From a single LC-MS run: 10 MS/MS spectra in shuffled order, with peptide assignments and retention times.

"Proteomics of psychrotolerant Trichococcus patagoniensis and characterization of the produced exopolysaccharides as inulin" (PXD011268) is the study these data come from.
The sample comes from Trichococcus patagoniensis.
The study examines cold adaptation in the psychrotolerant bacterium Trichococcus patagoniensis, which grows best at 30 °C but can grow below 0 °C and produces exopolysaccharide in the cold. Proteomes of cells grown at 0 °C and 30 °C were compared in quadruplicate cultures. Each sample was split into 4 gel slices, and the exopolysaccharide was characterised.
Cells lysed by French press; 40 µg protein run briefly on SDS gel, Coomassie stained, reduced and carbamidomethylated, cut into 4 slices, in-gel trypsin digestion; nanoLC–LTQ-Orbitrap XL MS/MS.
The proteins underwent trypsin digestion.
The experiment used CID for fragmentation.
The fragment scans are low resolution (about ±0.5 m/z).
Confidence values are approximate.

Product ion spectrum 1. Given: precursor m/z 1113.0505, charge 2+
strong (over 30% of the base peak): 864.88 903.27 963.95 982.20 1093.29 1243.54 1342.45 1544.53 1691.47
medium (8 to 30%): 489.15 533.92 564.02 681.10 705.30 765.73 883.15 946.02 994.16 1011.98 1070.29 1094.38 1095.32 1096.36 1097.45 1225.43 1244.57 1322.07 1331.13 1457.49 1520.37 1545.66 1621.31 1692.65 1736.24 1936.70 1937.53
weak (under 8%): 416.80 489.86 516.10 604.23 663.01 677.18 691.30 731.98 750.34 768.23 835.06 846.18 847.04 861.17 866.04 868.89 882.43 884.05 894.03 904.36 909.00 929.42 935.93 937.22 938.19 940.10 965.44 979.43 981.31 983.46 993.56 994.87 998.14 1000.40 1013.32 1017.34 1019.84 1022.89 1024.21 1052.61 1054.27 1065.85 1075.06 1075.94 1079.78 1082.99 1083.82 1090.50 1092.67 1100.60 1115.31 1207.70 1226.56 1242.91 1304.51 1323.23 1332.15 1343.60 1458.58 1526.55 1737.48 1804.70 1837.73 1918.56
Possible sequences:
* VSYAIFSDVEPNPTTDTVNR, probability 99%
Annotation:
y4	489.15
b5-H2O	516.10
b5	533.92
y5	604.23
b6	681.10
y6	705.30
b7-H2O	750.34
b7	768.23
y15 2+	846.18
b8	883.15
b8 M+1	884.05
y8	903.27
y8 M+1	904.36
b9	982.20
y9-NH3	1000.40
y9	1017.34
y18 2+	1019.84
b10-H2O	1093.29
b10-H2O M+1	1094.38
y10-H2O	1096.36
y10-H2O M+1	1097.45
y11-H2O	1225.43
y11-H2O M+1	1226.56
y11	1243.54
y11 M+1	1244.57
b12-H2O	1304.51
y12	1342.45
y12 M+1	1343.60
y13	1457.49
y13 M+1	1458.58
b14	1520.37
y14-H2O	1526.55
y14	1544.53
y14 M+1	1545.66
y15	1691.47
y15 M+1	1692.65
y16	1804.70
b17	1837.73
b18	1936.70
b18 M+1	1937.53
tR = 37.8 min

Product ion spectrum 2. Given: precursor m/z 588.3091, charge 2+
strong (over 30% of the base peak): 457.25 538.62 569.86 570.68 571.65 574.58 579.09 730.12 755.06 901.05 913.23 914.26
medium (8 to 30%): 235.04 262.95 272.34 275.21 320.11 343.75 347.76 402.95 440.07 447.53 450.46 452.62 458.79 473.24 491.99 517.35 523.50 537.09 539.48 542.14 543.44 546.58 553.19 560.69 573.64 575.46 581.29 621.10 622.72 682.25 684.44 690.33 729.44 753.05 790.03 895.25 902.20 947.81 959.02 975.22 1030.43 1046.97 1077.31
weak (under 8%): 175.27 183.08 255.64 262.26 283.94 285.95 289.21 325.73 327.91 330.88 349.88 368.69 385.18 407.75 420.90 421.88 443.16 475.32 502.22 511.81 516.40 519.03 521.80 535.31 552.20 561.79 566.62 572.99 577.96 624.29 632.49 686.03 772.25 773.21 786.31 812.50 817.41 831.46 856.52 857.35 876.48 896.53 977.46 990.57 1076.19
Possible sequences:
* VYGTAFFDKK, probability 99%
Annotation:
a2	235.04
b2	262.95
y2	275.21
b3	320.11
b4-H2O	402.95
b4	420.90
y8 2+	457.25
b5	491.99
y4-H2O	519.03
y4	537.09
y9 2+	538.62
precursor-H2O 2+	579.09
b6-H2O	621.10
y6	755.06
b7	786.31
y8-H2O	895.25
b8	901.05
b8 M+1	902.20
y8	913.23
y9	1076.19
tR = 27.4 min

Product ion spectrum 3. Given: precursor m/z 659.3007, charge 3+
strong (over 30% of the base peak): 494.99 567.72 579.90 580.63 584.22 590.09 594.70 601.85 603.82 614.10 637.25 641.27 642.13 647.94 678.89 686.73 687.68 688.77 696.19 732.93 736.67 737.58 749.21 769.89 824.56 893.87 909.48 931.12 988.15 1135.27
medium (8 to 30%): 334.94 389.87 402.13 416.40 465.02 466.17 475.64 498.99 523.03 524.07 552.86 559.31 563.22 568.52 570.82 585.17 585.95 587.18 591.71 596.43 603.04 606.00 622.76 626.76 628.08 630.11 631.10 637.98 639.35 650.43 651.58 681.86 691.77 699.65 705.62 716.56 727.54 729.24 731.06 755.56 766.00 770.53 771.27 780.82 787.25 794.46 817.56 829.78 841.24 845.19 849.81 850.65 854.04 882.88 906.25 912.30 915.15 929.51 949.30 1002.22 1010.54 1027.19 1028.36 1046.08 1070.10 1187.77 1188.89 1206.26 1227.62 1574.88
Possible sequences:
* TGGWSLFTVDAAQGDC(+57.02)YK, probability 99%
Annotation:
b4	402.13
b9-H2O 2+	466.17
b12-H2O 2+	594.70
b12 2+	603.82
y11 2+	614.10
y5	642.13
b14 2+	696.19
b7-H2O	731.06
b7	749.21
y6	769.89
y7	841.24
y16 2+	909.48
y8	912.30
b17 2+	915.15
b9	949.30
y9	1027.19
y9 M+1	1028.36
b11	1135.27
b12	1206.26
tR = 43.7 min

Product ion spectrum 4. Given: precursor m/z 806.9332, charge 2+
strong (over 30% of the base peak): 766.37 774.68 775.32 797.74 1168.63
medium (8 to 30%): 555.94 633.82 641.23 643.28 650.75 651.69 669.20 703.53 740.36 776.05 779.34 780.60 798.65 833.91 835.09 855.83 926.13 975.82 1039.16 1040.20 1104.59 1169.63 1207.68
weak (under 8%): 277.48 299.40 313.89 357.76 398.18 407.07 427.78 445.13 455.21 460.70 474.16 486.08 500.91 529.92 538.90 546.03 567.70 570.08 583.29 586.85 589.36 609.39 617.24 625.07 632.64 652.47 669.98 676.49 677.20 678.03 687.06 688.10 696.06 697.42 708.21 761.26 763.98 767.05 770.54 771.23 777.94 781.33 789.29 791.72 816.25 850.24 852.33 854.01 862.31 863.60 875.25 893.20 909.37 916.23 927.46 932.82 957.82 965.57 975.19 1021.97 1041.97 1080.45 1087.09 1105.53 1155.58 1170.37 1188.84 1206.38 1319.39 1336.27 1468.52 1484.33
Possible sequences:
* EMAIELFKPFLM(+15.99)K, probability 99%
Annotation:
b3-H2O	313.89
y3	407.07
b4	445.13
y10 2+	641.23
b6-H2O	669.20
y6	779.34
precursor-H2O 2+	797.74
b7-H2O	816.25
y7-NH3	909.37
y7	926.13
y9	1168.63
y9 M+1	1169.63
b10	1206.38
tR = 49.3 min

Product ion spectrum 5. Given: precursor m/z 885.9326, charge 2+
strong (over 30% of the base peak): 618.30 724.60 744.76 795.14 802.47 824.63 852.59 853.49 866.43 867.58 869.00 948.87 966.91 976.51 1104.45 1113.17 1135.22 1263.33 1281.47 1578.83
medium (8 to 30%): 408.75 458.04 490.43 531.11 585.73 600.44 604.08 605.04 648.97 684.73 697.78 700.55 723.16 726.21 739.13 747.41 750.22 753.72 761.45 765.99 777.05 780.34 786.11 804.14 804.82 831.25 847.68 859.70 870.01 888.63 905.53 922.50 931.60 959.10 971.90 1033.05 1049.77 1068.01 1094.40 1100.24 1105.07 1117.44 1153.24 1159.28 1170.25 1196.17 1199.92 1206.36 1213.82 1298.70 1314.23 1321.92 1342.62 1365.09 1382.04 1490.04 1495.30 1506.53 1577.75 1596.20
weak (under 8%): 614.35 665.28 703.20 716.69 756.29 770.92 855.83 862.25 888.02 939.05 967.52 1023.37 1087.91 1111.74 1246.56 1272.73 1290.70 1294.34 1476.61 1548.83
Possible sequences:
* TYESWQATWQTITR, probability 99%
Annotation:
y4	490.43
y5	618.30
b6	795.14
y6	804.14
b7	866.43
y7	905.53
b8	967.52
y8	976.51
y9	1104.45
b9	1153.24
y10-H2O	1272.73
b10	1281.47
y10	1290.70
y12	1506.53
tR = 43.1 min

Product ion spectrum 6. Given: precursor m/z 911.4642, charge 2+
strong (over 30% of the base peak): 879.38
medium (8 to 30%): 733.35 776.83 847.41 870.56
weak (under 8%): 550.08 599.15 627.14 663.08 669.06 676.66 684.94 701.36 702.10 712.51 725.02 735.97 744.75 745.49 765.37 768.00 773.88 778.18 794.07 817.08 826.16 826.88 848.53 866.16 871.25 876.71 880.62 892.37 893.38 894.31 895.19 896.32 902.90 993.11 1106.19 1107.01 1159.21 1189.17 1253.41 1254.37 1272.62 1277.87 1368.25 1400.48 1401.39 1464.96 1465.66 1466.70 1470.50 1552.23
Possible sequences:
* GLVSPDM(+15.99)LTNDIQM(+15.99)KK, probability 99%
Annotation:
y10 2+	627.14
y5	663.08
y12 2+	733.35
y13 2+	776.83
y6	778.18
y14 2+	826.16
y9	1106.19
y9 M+1	1107.01
b11	1159.21
y10	1253.41
y12	1465.66
y12 M+1	1466.70
tR = 29.1 min

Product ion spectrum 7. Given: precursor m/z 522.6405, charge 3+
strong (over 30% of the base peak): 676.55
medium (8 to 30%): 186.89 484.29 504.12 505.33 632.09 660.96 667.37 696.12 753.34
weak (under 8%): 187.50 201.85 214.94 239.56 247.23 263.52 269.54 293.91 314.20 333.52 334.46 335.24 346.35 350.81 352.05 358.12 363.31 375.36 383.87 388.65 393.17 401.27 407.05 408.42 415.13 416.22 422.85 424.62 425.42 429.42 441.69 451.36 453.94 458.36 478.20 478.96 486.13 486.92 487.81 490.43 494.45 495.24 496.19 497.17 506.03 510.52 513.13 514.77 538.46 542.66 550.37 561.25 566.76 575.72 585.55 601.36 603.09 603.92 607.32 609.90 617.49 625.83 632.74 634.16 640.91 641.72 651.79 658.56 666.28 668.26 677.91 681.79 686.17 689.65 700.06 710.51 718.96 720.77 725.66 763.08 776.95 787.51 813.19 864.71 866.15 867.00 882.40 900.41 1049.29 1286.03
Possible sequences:
* DVTERVLSHLLGVK, probability 99%
Annotation:
a2	186.89
b2	214.94
y13 3+	484.29
y10 2+	561.25
b10 2+	575.72
y11 2+	625.83
b11 2+	632.09
b12 2+	660.96
y6	666.28
y12-H2O 2+	667.37
y12 2+	676.55
b13 2+	710.51
y7	753.34
b7	813.19
b8-H2O	882.40
b8	900.41
tR = 45.6 min

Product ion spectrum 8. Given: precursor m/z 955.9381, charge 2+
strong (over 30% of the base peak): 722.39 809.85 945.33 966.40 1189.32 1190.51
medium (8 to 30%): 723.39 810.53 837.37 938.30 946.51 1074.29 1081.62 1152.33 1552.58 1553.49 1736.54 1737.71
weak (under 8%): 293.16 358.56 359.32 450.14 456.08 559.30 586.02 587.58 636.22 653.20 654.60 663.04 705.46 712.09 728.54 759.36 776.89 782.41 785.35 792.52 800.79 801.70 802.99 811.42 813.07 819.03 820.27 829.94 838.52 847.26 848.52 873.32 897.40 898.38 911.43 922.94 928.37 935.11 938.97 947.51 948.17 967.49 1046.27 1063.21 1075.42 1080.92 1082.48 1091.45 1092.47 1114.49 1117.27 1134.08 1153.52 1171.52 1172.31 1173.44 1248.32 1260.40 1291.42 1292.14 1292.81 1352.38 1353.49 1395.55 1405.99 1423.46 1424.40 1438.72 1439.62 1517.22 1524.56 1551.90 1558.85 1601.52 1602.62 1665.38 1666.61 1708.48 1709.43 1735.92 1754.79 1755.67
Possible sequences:
* YEYFRADEDYAEIAR, probability 99%
Annotation:
y3	359.32
y6	722.39
y6 M+1	723.39
y12 2+	728.54
b5	759.36
y13 2+	809.85
y7-NH3	820.27
y7	837.37
y7 M+1	838.52
b7-NH3	928.37
b7	945.33
b7 M+1	946.51
y8	966.40
y8 M+1	967.49
b8	1074.29
b8 M+1	1075.42
y9	1081.62
y9 M+1	1082.48
y10	1152.33
y10 M+1	1153.52
b9-NH3	1172.31
b9-NH3 M+1	1173.44
b9	1189.32
b9 M+1	1190.51
y11-NH3	1291.42
b10	1352.38
b10 M+1	1353.49
a11	1395.55
b11	1423.46
b11 M+1	1424.40
y12-NH3	1438.72
y12-NH3 M+1	1439.62
a12	1524.56
b12	1552.58
b12 M+1	1553.49
y13-NH3	1601.52
y13-NH3 M+1	1602.62
b14	1736.54
b14 M+1	1737.71
tR = 31.7 min

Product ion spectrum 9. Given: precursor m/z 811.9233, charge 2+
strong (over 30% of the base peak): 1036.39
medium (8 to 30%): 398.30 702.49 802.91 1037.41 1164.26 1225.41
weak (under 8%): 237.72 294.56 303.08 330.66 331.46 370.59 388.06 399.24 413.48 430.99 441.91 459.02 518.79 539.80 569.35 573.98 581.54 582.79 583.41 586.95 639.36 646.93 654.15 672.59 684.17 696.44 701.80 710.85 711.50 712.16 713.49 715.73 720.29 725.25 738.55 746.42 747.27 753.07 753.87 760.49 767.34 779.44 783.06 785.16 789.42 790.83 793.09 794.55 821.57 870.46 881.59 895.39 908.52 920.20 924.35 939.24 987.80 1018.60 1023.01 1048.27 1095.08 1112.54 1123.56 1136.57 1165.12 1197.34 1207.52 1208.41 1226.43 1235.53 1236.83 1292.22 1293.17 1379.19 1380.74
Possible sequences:
* MAQGAKPGEGGQLPGPK, probability 99%
Annotation:
y4	398.30
y4 M+1	399.24
a5	430.99
b5	459.02
y12 2+	582.79
b6	586.95
y6	639.36
y14 2+	646.93
y15-H2O 2+	701.80
y15 2+	710.85
y16 2+	746.42
y8	753.07
y8 M+1	753.87
precursor-H2O 2+	802.91
b9	870.46
y10	939.24
y11	1036.39
y11 M+1	1037.41
y12	1164.26
y12 M+1	1165.12
a13	1197.34
b13	1225.41
b13 M+1	1226.43
tR = 14.7 min

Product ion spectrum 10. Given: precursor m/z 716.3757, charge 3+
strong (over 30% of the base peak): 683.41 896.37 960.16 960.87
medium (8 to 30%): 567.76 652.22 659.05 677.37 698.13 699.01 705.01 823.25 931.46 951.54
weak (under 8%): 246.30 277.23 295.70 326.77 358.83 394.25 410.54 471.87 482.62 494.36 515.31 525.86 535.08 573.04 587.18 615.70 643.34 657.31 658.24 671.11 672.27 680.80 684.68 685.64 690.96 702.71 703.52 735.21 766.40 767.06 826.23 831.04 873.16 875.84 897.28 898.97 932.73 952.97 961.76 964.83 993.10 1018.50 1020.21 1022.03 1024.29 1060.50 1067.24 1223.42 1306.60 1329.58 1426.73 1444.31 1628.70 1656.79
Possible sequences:
* VQGAFISDEEVEHIVTFVK, probability 99%
Annotation:
y4	494.36
y18-H2O 3+	677.37
y18 3+	683.41
b7	703.52
y13 2+	766.40
y14 2+	823.25
y15 2+	896.37
b17 2+ or y17-H2O 2+	951.54
y17 2+	960.16
y11	1329.58
y12-H2O	1426.73
tR = 46.6 min